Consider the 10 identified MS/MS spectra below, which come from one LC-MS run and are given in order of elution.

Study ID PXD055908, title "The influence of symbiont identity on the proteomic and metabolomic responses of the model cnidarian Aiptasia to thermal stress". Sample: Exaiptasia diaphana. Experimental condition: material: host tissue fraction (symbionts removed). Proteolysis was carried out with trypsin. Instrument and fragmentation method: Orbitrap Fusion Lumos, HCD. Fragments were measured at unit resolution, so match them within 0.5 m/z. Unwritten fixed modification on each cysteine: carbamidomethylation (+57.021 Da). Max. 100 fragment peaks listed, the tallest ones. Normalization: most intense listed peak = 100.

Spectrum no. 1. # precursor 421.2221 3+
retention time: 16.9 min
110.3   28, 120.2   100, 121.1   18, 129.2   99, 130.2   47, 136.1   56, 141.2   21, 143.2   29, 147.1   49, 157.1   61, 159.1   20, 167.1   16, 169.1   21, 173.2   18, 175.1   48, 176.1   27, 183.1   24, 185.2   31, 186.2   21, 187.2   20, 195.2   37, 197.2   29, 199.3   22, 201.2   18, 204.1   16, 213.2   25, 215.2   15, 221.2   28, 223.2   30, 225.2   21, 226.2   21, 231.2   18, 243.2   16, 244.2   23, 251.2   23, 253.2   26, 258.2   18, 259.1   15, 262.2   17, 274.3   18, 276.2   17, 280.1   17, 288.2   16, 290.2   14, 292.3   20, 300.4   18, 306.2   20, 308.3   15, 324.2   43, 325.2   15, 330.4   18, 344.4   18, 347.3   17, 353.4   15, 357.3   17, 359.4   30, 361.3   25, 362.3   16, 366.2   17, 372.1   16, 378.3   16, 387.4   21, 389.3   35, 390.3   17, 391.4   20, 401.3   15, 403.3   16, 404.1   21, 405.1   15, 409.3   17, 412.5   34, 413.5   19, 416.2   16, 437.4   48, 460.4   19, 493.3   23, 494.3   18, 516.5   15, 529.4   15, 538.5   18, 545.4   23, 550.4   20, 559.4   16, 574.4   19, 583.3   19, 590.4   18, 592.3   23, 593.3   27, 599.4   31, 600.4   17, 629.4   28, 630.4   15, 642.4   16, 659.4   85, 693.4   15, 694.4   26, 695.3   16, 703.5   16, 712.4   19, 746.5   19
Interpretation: ADHILEGHLEK
Est. probability: 99%
Molecular formula: C55H88N16O18 | Bond coverage: 7 of 10 | Residues the ladder does not order: A1-D2, G7-H8
Fragment annotation:
147.1	y1
276.2	y2
389.3	y3
583.3	y5
712.4	y6
538.5	y9^2+
324.2	b3
550.4	b5
129.2	y1-H2O
159.1	a2
195.2	y3^2+ or y5^3+
437.4	b8^2+ or b4
110.3	Imm-H

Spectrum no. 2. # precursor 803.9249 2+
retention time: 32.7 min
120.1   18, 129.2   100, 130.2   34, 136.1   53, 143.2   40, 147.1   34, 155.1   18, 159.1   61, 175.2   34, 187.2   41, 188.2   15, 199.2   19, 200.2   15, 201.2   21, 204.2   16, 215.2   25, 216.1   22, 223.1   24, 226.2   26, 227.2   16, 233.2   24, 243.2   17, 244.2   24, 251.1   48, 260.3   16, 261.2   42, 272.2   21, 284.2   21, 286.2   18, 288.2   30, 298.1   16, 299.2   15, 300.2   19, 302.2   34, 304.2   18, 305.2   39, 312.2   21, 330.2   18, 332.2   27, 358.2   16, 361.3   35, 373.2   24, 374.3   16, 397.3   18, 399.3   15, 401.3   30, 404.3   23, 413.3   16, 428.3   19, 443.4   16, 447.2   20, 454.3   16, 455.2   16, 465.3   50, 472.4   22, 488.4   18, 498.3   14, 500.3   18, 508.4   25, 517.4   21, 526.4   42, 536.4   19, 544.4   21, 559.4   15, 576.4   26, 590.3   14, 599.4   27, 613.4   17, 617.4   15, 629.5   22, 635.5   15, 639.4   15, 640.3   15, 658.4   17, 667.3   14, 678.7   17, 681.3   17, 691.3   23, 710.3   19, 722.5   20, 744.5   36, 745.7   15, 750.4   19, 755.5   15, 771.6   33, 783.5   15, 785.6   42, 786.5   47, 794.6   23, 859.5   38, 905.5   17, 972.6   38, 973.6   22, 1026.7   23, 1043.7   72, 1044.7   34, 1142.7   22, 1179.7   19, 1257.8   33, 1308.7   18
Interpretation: YSVDVALDKQNINK
Est. probability: 99%
Molecular formula: C70H115N19O24 | Bond coverage: 11 of 13 | Residues the ladder does not order: Y1-S2, K9-Q10
Fragment annotation:
147.1	y1
261.2	y2
374.3	y3
488.4	y4
744.5	y6
859.5	y7
972.6	y8
1043.7	y9
1142.7	y10
1257.8	y11
629.5	y11^2+
251.1	b2
465.3	b4
635.5	b6
129.2	y1-H2O
243.2	y2-H2O
244.2	y2-NH3
233.2	b2-H2O
332.2	b3-H2O
447.2	b4-H2O
617.4	b6-H2O
223.1	a2
536.4	a5
745.7	y6 isotope
973.6	y8 isotope
1044.7	y9 isotope

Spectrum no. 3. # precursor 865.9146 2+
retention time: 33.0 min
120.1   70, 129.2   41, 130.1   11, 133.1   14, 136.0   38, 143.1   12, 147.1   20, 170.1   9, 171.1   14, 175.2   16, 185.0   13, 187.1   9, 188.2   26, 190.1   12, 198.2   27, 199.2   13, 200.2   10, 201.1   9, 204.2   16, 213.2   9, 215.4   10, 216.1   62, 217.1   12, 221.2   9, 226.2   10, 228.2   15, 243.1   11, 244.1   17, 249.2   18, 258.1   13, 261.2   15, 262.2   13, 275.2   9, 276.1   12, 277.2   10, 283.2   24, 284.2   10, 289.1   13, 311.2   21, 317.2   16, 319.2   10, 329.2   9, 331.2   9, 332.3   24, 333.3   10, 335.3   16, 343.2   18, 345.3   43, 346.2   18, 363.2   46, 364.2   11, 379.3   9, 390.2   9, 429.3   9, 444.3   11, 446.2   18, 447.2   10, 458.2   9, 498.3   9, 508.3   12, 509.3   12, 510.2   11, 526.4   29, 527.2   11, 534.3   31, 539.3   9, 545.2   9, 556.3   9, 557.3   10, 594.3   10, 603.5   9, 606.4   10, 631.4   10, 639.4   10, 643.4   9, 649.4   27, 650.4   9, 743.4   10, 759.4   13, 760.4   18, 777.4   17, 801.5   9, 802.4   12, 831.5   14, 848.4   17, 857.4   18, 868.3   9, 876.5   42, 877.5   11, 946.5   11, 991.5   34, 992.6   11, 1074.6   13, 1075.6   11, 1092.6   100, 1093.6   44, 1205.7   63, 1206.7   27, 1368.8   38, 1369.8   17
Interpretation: NTFYITDVQDSDKGK
Est. probability: 99%
Molecular formula: C75H115N19O28 | Bond coverage: 12 of 14 | Residues the ladder does not order: N1-T2, S11-D12
Fragment annotation:
147.1	y1
204.2	y2
332.3	y3
534.3	y5
649.4	y6
777.4	y7
876.5	y8
991.5	y9
1092.6	y10
1205.7	y11
603.5	y11^2+
1368.8	y12
216.1	b2
363.2	b3
526.4	b4
639.4	b5
129.2	y1-H2O
187.1	y2-NH3
429.3	y4-H2O
631.4	y6-H2O
759.4	y7-H2O
760.4	y7-NH3
1074.6	y10-H2O
198.2	b2-H2O
345.3	b3-H2O
508.3	b4-H2O
509.3	b4-NH3
188.2	a2
335.3	a3
498.3	a4
120.1	Imm-F
136.0	Imm-Y
364.2	b3 isotope
527.2	b4 isotope
650.4	y6 isotope
877.5	y8 isotope
992.6	y9 isotope
1075.6	y10-H2O isotope
1093.6	y10 isotope
1206.7	y11 isotope
1369.8	y12 isotope

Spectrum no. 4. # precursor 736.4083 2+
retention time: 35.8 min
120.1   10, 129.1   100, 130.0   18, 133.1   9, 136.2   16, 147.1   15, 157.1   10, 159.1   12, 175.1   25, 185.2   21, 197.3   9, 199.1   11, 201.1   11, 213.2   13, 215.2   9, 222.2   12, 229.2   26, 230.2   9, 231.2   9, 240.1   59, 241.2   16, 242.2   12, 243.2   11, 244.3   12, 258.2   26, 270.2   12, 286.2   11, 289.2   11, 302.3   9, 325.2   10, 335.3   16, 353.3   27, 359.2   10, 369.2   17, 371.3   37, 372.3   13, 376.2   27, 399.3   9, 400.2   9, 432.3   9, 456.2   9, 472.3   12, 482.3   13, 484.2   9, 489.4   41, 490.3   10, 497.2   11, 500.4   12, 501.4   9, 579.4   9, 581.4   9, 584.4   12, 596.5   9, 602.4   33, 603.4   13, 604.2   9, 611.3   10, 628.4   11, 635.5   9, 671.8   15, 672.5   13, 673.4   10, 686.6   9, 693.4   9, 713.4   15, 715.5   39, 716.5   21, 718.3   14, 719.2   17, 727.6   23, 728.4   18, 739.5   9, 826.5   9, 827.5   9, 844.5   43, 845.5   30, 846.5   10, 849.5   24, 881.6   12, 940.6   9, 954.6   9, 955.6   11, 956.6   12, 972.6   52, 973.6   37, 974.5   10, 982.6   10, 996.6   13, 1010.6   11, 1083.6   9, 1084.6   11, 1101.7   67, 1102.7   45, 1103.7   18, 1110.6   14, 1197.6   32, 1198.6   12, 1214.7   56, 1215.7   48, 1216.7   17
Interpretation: EKLEQELILSNR
Est. probability: 99%
Molecular formula: C63H110N18O22 | Bond coverage: 10 of 11 | Residues the ladder does not order: E1-K2
Fragment annotation:
175.1	y1
289.2	y2
376.2	y3
489.4	y4
602.4	y5
715.5	y6
844.5	y7
972.6	y8
1101.7	y9
1214.7	y10
258.2	b2
371.3	b3
500.4	b4
628.4	b5
359.2	y3-NH3
584.4	y5-H2O
826.5	y7-H2O
954.6	y8-H2O
1083.6	y9-H2O
1084.6	y9-NH3
240.1	b2-H2O
353.3	b3-H2O
482.3	b4-H2O
611.3	b5-NH3
472.3	a4 or y4-NH3
955.6	y8-NH3 or a8
727.6	precursor-H2O^2+
372.3	b3 isotope
490.3	y4 isotope
603.4	y5 isotope
716.5	y6 isotope
845.5	y7 isotope
973.6	y8 isotope
1102.7	y9 isotope
1215.7	y10 isotope

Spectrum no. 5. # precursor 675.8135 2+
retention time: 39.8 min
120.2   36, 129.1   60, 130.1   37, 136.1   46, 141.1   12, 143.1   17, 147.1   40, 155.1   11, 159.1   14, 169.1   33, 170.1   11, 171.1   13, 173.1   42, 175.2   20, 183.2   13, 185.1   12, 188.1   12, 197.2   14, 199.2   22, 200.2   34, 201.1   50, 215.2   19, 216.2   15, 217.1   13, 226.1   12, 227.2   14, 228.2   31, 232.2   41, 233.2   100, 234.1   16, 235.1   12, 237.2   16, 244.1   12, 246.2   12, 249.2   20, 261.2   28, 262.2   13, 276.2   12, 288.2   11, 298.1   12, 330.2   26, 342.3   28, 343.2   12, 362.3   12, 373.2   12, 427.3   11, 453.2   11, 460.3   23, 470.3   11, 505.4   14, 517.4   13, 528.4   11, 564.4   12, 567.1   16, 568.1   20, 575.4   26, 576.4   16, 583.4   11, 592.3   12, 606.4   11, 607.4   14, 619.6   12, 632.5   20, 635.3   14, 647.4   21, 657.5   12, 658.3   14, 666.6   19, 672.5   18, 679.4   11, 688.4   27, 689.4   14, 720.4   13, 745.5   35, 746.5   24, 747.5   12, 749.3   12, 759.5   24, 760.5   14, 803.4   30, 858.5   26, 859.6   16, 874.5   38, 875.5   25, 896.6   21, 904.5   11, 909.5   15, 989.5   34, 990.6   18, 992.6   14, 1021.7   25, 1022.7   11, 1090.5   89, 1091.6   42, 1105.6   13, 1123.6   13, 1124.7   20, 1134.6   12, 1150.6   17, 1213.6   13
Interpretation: M[+15.9949]ITDADIDLDGR
Est. probability: 99%
Molecular formula: C54H91N15O23S | Bond coverage: 9 of 11 | Residues the ladder does not order: M1-I2, L9-D10
Fragment annotation:
175.2	y1
232.2	y2
460.3	y4
575.4	y5
688.4	y6
803.4	y7
874.5	y8
989.5	y9
1090.5	y10
261.2	b2
362.3	b3
330.2	y3-NH3
120.2	a1
233.2	a2
689.4	y6 isotope
875.5	y8 isotope
990.6	y9 isotope
1091.6	y10 isotope

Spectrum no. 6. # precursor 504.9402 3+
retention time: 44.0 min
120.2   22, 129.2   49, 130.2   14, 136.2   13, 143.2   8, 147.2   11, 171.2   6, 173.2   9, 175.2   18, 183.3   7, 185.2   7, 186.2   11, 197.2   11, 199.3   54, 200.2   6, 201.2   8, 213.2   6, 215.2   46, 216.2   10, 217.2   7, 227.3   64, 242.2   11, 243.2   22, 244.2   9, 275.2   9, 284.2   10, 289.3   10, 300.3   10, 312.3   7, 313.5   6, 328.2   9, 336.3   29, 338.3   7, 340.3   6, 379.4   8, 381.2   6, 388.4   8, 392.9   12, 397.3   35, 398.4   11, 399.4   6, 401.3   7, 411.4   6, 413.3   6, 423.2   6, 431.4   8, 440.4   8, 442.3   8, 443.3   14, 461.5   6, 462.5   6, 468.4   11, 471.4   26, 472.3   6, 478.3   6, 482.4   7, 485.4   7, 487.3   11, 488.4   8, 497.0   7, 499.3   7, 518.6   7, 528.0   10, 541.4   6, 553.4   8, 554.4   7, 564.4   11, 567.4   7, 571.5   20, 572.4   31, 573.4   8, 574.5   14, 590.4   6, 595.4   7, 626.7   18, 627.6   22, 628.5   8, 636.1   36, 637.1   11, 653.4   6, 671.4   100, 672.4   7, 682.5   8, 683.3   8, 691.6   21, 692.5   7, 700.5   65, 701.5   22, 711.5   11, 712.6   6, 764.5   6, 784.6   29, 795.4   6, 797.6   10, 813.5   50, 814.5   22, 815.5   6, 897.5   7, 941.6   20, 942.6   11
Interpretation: LEESLKLQSFYR
Est. probability: 99%
Molecular formula: C69H109N17O21 | Bond coverage: 6 of 11 | Residues the ladder does not order: L1-E2, L5-S9
Fragment annotation:
175.2	y1
338.3	y2
485.4	y3
528.0	y8^2+
571.5	y9^2+
636.1	y10^2+
243.2	b2
683.3	y5-NH3
215.2	a2
471.4	y7^2+ or b8^2+
572.4	y4 or b5
813.5	y6 or b7
941.6	y7 or b8
120.2	Imm-F
136.2	Imm-Y

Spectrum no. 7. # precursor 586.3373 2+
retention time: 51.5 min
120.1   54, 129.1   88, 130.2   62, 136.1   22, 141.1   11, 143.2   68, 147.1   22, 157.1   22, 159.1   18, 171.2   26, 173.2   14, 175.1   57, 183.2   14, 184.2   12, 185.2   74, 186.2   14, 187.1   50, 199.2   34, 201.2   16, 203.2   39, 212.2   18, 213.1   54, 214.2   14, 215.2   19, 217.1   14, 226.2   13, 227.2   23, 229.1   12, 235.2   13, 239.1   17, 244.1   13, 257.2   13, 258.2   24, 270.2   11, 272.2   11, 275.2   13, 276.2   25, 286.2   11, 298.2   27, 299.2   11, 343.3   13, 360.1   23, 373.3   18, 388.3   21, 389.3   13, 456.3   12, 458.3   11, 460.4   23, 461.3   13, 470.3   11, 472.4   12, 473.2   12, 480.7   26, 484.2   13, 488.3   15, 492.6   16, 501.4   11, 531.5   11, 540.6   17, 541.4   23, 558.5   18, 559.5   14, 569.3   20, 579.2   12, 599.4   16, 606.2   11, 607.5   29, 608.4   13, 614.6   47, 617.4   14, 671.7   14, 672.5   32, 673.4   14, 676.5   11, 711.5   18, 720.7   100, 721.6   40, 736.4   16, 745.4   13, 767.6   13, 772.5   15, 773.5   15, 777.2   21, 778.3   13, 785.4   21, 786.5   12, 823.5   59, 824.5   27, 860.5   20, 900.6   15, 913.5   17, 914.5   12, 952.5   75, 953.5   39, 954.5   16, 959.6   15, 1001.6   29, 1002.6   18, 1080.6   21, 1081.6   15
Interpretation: GITDLNGILQK
Est. probability: 99%
Molecular formula: C51H90N14O17 | Bond coverage: 9 of 10 | Residues the ladder does not order: G1-I2
Fragment annotation:
147.1	y1
275.2	y2
388.3	y3
501.4	y4
558.5	y5
672.5	y6
785.4	y7
900.6	y8
1001.6	y9
171.2	b2
272.2	b3
614.6	b6
129.1	y1-H2O
257.2	y2-H2O
143.2	a2
244.1	a3
673.4	y6 isotope
786.5	y7 isotope
1002.6	y9 isotope

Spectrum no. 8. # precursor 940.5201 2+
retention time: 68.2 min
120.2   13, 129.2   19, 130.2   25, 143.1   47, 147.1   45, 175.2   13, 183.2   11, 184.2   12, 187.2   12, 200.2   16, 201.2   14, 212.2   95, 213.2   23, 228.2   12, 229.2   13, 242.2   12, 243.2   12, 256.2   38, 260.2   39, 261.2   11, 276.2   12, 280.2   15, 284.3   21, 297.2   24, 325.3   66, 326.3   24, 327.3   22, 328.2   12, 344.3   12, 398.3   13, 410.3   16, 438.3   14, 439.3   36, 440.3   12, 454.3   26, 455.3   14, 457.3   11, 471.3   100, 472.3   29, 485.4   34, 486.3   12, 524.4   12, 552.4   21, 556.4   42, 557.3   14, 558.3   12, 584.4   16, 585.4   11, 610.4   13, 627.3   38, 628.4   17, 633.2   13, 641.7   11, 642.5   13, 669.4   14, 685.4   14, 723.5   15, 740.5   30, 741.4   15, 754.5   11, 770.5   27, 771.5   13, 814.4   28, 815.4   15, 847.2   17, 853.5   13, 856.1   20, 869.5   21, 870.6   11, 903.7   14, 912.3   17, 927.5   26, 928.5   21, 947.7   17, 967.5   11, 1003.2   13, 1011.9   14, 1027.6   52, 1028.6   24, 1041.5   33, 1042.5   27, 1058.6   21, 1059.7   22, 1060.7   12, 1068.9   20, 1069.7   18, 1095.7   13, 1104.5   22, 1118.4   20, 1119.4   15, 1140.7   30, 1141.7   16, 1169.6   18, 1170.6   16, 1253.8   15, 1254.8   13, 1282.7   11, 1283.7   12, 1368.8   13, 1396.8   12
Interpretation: EGQQIDVKLRITTNHK
Est. probability: 90%
Molecular formula: C80H138N26O26 | Bond coverage: 7 of 15 | Residues the ladder does not order: E1-G2, Q3-I5, D6-V7, K8-L9, R10-T13
Fragment annotation:
147.1	y1
284.3	y2
398.3	y3
869.5	y7
187.2	b2
556.4	b5
770.5	b7
129.2	y1-H2O
130.2	y1-NH3
297.2	b3-H2O
557.3	b5 isotope
771.5	b7 isotope
870.6	y7 isotope

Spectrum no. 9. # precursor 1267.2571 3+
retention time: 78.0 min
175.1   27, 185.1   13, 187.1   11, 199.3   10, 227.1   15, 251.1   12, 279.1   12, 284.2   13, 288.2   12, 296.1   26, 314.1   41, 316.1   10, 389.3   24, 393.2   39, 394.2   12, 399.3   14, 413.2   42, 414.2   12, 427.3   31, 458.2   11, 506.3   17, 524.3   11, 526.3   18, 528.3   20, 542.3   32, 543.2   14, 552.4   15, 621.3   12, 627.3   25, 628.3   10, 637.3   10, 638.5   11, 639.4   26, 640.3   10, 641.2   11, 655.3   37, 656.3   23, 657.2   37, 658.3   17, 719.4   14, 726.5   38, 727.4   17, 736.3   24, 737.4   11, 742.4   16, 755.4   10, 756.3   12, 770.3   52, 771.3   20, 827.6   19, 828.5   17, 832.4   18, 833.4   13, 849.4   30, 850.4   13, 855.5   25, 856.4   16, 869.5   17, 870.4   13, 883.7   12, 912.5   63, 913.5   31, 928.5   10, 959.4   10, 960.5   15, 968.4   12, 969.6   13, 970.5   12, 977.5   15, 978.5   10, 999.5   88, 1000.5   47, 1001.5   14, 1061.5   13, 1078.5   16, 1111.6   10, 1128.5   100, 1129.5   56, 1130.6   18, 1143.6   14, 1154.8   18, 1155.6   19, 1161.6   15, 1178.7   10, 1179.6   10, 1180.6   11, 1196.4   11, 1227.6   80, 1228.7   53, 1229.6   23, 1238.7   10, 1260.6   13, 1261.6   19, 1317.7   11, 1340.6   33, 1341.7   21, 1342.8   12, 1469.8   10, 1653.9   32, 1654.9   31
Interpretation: DYNIDDLQTTVVDPEGEELPSEIVESGESSYTIR
Est. probability: 99%
Molecular formula: C162H251N39O66 | Bond coverage: 23 of 33 | Residues the ladder does not order: D1-Y2, T10-D13, P14-L19, P20-S21
Fragment annotation:
175.1	y1
288.2	y2
389.3	y3
552.4	y4
639.4	y5
726.5	y6
855.5	y7
912.5	y8
999.5	y9
1128.5	y10
1227.6	y11
1340.6	y12
1469.8	y13
1653.9	y15
827.6	y15^2+
1154.8	y21^2+
279.1	b2
393.2	b3
506.3	b4
621.3	b5
736.3	b6
849.4	b7
977.5	b8
1078.5	b9
1111.6	y10-NH3
832.4	b7-NH3
959.4	b8-H2O
960.5	b8-NH3
1161.6	b10-H2O
1260.6	b11-H2O
251.1	a2
394.2	b3 isotope
640.3	y5 isotope
727.4	y6 isotope
737.4	b6 isotope
850.4	b7 isotope
856.4	y7 isotope
913.5	y8 isotope
978.5	b8 isotope
1000.5	y9 isotope
1129.5	y10 isotope
1228.7	y11 isotope
1341.7	y12 isotope
1654.9	y15 isotope

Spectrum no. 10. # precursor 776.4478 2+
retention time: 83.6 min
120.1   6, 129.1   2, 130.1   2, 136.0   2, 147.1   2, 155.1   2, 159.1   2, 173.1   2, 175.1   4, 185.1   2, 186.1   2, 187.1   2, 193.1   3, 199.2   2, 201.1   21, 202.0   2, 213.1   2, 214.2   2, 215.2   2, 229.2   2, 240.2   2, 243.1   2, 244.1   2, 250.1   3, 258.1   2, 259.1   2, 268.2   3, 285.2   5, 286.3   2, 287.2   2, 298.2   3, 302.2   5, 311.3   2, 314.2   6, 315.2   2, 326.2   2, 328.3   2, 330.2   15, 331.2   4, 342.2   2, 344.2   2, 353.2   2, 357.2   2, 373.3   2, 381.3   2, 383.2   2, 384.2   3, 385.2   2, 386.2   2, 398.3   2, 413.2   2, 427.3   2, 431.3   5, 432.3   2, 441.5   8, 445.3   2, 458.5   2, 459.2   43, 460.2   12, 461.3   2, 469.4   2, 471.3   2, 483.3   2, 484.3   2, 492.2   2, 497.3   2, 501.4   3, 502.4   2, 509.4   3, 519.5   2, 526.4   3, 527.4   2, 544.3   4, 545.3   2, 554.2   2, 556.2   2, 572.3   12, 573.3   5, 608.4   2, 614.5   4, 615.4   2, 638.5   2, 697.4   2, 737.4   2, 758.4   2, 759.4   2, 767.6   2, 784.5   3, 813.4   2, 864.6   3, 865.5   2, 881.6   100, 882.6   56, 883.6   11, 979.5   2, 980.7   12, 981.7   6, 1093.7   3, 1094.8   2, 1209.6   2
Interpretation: [-17.0265]-QFAELVPGIIQVVR
Est. probability: 99%
Molecular formula: C73H118N18O19 | Bond coverage: 9 of 13 | Residues the ladder does not order: Q1-F2, G8-I9, Q11-V13
Fragment annotation:
175.1	y1
501.4	y4
614.5	y5
784.5	y7
881.6	y8
441.5	y8^2+
980.7	y9
1093.7	y10
259.1	b2
330.2	b3
459.2	b4
572.3	b5
864.6	y8-NH3
302.2	a3
431.3	a4
544.3	a5
120.1	Imm-F
460.2	b4 isotope
573.3	b5 isotope
615.4	y5 isotope
882.6	y8 isotope
981.7	y9 isotope
1094.8	y10 isotope